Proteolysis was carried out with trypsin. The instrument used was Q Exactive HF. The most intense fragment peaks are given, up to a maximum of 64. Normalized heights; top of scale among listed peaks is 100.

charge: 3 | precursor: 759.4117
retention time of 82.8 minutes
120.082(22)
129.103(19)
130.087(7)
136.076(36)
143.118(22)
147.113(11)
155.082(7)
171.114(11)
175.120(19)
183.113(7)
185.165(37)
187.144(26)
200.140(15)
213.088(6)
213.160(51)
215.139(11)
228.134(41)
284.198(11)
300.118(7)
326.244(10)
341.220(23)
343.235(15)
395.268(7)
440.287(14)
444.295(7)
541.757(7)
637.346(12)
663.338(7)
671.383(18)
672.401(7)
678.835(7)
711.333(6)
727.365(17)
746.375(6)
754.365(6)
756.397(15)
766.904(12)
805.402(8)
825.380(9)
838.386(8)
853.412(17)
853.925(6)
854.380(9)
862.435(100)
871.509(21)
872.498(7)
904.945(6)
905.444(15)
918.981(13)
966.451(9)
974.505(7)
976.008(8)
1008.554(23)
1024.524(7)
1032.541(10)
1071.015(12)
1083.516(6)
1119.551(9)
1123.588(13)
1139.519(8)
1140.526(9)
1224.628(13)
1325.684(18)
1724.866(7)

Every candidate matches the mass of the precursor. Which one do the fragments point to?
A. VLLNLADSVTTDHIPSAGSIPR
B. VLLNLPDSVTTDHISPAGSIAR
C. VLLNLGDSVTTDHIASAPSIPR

Final answer: B, VLLNLPDSVTTDHISPAGSIAR.

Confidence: almost certain
Identified fragments: y1 = 175.120, a2 = 185.165, LN-CO internal = 200.140, PD internal = 213.088, b2 = 213.160, LN internal = 228.134, PDS internal = 300.118, b3 = 326.244, LLN internal = 341.220, b4 = 440.287, y13^2 = 663.338, y7 = 671.383, y15^2 = 756.397, y16-NH3^2 = 805.402, y17-NH3^2 = 853.925, y17^2 = 862.435, y9 = 871.509, y18^2 = 918.981, y19^2 = 976.008, y10 = 1008.554, y20^2 = 1032.541, y11 = 1123.588, y12 = 1224.628, y13 = 1325.684